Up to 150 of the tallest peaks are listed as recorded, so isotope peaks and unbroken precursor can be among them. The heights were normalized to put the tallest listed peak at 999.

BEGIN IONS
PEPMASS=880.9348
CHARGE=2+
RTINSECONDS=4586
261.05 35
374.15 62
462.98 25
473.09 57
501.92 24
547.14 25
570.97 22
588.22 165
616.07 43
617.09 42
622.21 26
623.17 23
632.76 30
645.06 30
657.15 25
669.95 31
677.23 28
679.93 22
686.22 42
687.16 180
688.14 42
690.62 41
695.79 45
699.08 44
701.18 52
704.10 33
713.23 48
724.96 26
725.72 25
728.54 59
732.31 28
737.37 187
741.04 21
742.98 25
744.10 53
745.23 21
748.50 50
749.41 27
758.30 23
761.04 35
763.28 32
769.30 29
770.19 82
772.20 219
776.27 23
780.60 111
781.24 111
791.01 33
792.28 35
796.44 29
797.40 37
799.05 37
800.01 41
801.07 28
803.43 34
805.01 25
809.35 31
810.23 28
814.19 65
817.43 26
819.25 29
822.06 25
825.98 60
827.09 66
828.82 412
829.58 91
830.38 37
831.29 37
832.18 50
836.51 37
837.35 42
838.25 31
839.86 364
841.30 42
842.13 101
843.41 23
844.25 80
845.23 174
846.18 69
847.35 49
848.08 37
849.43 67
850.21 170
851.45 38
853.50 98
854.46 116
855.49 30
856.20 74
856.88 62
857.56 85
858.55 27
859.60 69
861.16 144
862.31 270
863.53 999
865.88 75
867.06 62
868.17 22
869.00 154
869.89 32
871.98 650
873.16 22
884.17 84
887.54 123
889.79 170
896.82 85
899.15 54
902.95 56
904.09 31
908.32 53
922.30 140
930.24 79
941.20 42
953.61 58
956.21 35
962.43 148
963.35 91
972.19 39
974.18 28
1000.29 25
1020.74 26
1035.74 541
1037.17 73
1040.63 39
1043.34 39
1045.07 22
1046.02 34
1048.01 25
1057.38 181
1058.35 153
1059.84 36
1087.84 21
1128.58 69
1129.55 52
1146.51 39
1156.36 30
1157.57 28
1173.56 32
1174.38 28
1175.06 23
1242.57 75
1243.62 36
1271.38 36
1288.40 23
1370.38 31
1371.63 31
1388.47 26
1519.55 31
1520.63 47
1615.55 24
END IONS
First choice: QLC[+45.9877]QNAGLDALDVLNK
Confidence in the match: very high, 99%
Calculated monoisotopic mass: 1759.8597 Da | Precursor mass error: -2.6 ppm | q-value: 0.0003 | Species: Caenorhabditis elegans
Interpreted peaks: 871.98 (p-H2O^2+); 772.20 (y7); 1057.38 (y10); 687.16 (b6-NH3); 588.22 (y5); 1058.35 (y10 M+1); 887.54 (y8); 1242.57 (y12); 856.20 (b8-H2O); 1128.58 (y11); 374.15 (y3); 473.09 (y4); 744.10 (b7-NH3); 701.18 (y6); 1129.55 (y11 M+1); 616.07 (b5-NH3); 688.14 (b6-NH3 M+1); 1043.34 (b10-NH3); 1271.38 (b12-NH3); 1243.62 (y12 M+1); 261.05 (y2); 761.04 (b7); 704.10 (b6); 1173.56 (b11); 1519.55 (y14); 1156.36 (b11-NH3); 1174.38 (b11 M+1); 1288.40 (b12); 745.23 (b7-NH3 M+1)

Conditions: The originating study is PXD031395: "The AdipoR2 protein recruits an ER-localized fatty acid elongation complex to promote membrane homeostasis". Species listed for the study: Caenorhabditis elegans and Homo sapiens. Conditions of this sample: material: whole worms; extract: anti-HA immunoprecipitate; method: Orbitrap Fusion, CID ion trap. Proteolysis: trypsin. Precursors were fragmented using CID. Low-resolution MS/MS; allow 0.5 m/z on fragment masses.